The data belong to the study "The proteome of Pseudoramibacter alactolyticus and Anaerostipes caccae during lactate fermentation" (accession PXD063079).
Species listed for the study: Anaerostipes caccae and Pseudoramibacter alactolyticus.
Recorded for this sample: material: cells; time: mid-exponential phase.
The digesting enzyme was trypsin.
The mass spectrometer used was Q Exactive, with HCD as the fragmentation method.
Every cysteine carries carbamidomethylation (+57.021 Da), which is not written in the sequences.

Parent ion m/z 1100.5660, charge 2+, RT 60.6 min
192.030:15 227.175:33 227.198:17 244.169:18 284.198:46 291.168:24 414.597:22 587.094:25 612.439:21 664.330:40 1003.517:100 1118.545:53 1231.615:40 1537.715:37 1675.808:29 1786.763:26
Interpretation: ILGIQNSENIDPIEEMISGK, strong, 90%
Modifications: none
Chemical formula: C94H158N24O34S
Error: +3.7 ppm
Share of listed intensity explained: 67%
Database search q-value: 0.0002
From protein: Global transcriptional regulator CodY (codY, B0MDM0)
Position in protein: 50-69
Taxon: Anaerostipes caccae
Ion assignments:
1003.517,y9
1118.545,y10
284.198,b3
1231.615,y11
664.330,y6
227.175,b2
1675.808,y15
291.168,y3